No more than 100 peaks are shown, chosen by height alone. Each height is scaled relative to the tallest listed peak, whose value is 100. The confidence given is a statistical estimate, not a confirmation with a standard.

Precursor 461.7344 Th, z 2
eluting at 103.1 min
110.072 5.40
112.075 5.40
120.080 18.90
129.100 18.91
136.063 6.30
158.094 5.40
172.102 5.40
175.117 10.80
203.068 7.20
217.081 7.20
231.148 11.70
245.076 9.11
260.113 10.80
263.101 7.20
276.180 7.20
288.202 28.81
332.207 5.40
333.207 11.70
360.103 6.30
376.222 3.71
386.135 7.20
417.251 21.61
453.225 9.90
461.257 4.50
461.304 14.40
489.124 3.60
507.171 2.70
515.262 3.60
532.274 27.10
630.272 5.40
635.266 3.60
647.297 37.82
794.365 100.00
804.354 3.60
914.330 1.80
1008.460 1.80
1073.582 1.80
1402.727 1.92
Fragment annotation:
| m/z | ion |
|---|---|
| 175.117 | y1 |
| 288.202 | y2 |
| 532.274 | y4 |
| 647.297 | y5 |
| 794.365 | y6 |
| 635.266 | b5 |
| 158.094 | y1-NH3 |
| 630.272 | y5-NH3 |
| 453.225 | precursor-NH3++ |
| 217.081 | DE-CO internal |
| 245.076 | DE internal |
| 263.101 | FD internal |
| 360.103 | DDE internal |
| 507.171 | FDDE internal |
| 120.080 | imm F |
Proposed sequence: KFDDEIR
Assignment confidence: 99%
Modified residues: none; Chemical formula: C40H63N11O14; Cleavages seen: 5 of 6; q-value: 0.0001; Protein's organism: Arabidopsis thaliana; Residues the ladder does not order: D4-E5

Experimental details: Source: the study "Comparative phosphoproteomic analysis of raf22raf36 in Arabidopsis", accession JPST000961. The sample was taken from Arabidopsis thaliana. Proteolysis: trypsin. Measured on TripleTOF 5600.